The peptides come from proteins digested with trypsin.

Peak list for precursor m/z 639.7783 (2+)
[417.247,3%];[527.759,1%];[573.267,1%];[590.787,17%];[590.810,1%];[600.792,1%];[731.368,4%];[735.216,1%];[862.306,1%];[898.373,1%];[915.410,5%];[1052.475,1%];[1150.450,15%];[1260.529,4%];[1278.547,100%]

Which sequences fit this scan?
KHDS[Phospho]GAADLER (0.99)

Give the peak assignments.
417.247,y3
731.368,y7
898.373,y8
1150.450,y10
862.306,b8
915.410,y9-H3PO4
1052.475,y10-H3PO4
590.787,p-H3PO4^2
1278.547,p

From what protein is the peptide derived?
Huntingtin-interacting protein K (HYPK, Q9NX55), residues 27 to 37.

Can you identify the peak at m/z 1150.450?
The peak at m/z 1150.450 is y10: the last 10 residues (HDSGAADLER), charge 1+.